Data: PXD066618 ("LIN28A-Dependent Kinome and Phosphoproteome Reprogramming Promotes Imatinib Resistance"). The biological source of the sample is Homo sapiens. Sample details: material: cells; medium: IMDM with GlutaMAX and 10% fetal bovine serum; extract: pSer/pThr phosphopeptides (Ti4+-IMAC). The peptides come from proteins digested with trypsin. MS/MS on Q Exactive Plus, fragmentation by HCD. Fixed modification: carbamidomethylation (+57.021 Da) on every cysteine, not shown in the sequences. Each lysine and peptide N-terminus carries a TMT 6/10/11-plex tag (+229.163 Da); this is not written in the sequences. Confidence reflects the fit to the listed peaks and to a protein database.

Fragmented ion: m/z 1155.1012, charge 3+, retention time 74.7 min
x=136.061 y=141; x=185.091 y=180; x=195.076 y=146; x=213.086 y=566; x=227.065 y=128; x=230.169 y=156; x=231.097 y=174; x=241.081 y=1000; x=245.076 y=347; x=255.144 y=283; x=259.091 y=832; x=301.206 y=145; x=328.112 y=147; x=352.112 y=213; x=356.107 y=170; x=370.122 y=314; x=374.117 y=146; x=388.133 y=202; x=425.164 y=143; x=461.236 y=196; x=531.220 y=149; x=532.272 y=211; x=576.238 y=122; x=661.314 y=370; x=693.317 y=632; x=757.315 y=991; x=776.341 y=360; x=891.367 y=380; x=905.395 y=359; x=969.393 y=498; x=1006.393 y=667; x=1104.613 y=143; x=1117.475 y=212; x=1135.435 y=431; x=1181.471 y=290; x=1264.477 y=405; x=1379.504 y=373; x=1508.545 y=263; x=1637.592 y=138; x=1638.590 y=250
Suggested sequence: ACAEDDDEEDEEEEEEEPDPDPEM[Oxidation]EHV
Estimated probability: 0.99
Formula: C134[13C]4H200N31[15N]O68S2 | Monoisotopic mass: 3462.2722 Da | Error: +2.8 ppm | Bond coverage: 17 of 26 | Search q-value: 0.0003
Explained peaks: internal PD-CO (185.091), internal PD (213.086), internal ED-H2O (227.065), intact tag (230.169), internal EE-CO (231.097), internal EE-H2O (241.081), internal ED (245.076), y2 (255.144), internal EE (259.091), b1 (301.206), internal DPD (328.112), internal DEE-H2O (356.107), internal EEE-H2O (370.122), internal DEE (374.117), internal EEE (388.133), internal PDPD (425.164), b2 (461.236), y4 (531.220), b3 (532.272), b4 (661.314), y6-CH4SO (693.317), y6 (757.315), b5 (776.341), b6 (891.367), y8-CH4SO (905.395), y8 (969.393), b7 (1006.393), y10-CH4SO (1117.475), b8 (1135.435), y10 (1181.471), b9 (1264.477), b10 (1379.504), b11 (1508.545), b12 (1637.592), b12 iso1 (1638.590)